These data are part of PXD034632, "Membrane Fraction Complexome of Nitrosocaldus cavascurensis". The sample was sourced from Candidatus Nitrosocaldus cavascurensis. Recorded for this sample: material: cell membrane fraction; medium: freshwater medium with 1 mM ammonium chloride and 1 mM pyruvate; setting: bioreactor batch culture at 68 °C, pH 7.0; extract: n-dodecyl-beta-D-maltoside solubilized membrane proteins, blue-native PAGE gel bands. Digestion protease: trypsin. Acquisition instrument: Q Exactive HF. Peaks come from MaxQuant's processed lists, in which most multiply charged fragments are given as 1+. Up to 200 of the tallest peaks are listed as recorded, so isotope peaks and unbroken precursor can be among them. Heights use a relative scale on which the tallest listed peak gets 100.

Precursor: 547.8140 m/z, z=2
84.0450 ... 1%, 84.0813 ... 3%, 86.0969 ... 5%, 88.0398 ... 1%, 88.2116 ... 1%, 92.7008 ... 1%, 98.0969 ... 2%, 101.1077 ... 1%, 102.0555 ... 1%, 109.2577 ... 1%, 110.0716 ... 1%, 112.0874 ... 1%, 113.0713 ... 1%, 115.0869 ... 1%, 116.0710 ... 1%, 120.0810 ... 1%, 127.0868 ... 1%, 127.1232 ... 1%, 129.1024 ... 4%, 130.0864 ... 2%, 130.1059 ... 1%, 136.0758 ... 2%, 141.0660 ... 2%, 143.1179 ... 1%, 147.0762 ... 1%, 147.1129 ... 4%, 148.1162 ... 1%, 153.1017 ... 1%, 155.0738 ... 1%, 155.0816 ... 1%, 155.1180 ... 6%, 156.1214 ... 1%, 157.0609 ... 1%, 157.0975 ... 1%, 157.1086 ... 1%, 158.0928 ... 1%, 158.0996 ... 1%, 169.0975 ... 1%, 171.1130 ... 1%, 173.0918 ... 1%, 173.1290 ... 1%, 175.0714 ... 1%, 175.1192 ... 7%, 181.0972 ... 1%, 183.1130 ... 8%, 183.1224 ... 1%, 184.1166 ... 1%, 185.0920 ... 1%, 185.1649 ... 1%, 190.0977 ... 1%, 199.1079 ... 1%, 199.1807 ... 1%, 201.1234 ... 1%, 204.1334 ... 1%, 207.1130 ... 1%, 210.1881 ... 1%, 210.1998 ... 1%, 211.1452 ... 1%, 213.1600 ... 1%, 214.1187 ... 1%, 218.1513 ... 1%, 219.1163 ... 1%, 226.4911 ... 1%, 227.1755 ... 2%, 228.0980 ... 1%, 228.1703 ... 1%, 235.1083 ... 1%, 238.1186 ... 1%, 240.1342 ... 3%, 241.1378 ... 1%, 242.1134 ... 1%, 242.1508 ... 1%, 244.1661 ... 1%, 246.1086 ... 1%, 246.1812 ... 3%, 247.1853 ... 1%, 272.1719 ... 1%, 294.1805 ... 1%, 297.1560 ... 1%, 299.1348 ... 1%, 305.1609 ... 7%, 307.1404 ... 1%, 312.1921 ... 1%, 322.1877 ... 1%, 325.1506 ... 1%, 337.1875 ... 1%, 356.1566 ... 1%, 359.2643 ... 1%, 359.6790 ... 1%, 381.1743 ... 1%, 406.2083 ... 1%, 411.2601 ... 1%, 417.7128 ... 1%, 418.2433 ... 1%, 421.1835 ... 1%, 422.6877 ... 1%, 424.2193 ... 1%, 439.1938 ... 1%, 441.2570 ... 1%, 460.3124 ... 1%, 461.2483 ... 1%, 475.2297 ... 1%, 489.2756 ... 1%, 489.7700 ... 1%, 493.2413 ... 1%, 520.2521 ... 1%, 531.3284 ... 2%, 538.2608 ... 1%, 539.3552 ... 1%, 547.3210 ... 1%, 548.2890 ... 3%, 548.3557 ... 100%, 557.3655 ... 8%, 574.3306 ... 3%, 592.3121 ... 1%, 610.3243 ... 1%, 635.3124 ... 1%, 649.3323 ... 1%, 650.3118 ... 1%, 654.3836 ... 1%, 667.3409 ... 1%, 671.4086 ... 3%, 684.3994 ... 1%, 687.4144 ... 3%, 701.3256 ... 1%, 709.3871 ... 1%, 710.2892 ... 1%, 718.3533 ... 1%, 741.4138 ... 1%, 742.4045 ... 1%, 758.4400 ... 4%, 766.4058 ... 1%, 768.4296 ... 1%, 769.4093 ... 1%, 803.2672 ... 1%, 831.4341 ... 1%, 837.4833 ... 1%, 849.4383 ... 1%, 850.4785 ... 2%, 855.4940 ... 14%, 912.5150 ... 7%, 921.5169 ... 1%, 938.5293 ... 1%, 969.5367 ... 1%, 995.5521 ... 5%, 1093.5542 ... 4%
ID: (+26)-VGGPSNPTLVK
Match confidence: moderate
Observed mass: 1093.613 Da
Peak labels:
mz,ion
84.0813,imm(K-NH3)
86.0969,imm(L/I)
98.0969,a1
101.1077,imm(K)
127.0868,internal GP-CO
129.1024,y1-H2O
130.0864,y1-NH3
130.1059,y1-H2O M+1
147.1129,y1
148.1162,y1 M+1
155.0816,internal GP
155.1180,a2
156.1214,a2 M+1
157.0975,internal PS-CO
158.0996,internal PS-CO M+1
171.1130,internal PT-CO
181.0972,internal PT-H2O
183.1130,b2
184.1166,b2 M+1
185.0920,internal PS
185.1649,internal LV-CO
199.1079,internal PT
213.1600,internal LV
228.1703,y2-H2O
240.1342,b3
241.1378,b3 M+1
242.1134,internal GPS
246.1812,y2
247.1853,y2 M+1
294.1805,internal PTL-H2O
299.1348,internal PSN
312.1921,internal PTL
337.1875,b4
356.1566,internal GPSN
359.2643,y3
406.2083,b5-H2O
411.2601,internal PTLV
424.2193,b5
460.3124,y4
520.2521,b6-H2O
538.2608,b6
539.3552,y5-H2O
557.3655,y5
635.3124,b7
654.3836,y6-NH3
671.4086,y6
718.3533,b8-H2O
741.4138,y7-NH3
758.4400,y7
831.4341,b9-H2O
837.4833,y8-H2O
849.4383,b9
855.4940,y8
912.5150,y9
969.5367,y10